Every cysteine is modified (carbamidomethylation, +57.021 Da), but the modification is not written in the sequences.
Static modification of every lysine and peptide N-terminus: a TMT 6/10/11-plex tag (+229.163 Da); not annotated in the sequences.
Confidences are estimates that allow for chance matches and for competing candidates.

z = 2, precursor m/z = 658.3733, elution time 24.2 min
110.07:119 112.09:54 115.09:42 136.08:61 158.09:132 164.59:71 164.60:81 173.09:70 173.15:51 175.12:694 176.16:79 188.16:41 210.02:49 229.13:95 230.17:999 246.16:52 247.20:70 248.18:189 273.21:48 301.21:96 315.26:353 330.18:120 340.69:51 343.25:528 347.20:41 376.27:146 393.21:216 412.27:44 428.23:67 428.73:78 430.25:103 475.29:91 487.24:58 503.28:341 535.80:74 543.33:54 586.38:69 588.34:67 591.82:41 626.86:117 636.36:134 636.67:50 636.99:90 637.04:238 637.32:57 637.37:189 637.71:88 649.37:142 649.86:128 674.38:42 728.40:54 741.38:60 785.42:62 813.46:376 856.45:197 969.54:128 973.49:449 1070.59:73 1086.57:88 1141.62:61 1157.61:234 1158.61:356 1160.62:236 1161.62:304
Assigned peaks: {"R-NH3 immonium": 112.09, "y1-NH3": 158.09, "int TA": 173.09, "y1": 175.12, "y2-NH3": 229.13, "whole tag": 230.17, "y2": 246.16, "a1": 315.26, "y3-NH3": 330.18, "b1": 343.25, "y3": 347.20, "a2": 475.29, "y9++": 487.24, "b2": 503.28, "y6": 588.34, "p-H2O++": 649.37, "p-NH3++": 649.86, "b4": 728.40, "b5": 785.42, "y8": 813.46, "b6": 856.45, "b7": 969.54, "y9": 973.49, "b8": 1070.59, "b9": 1141.62}
First choice: ICPQGAITAR
How sure: confident, 99%
Mods: only the fixed ones | Chemical formula: C53[13C]4H99N16[15N]O16S | Calculated mass: 1314.7281 Da | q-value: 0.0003

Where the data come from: Organism of origin: Oceanidesulfovibrio marinus. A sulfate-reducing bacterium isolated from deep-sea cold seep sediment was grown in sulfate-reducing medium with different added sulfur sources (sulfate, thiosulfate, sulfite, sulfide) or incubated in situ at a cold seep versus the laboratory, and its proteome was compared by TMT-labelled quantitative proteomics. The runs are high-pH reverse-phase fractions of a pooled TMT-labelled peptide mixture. Conditions of this sample: run type: fraction series; strain: CS1; material: cells. Enzymatic digestion was performed using trypsin. Run on Q Exactive Plus, fragmented with HCD.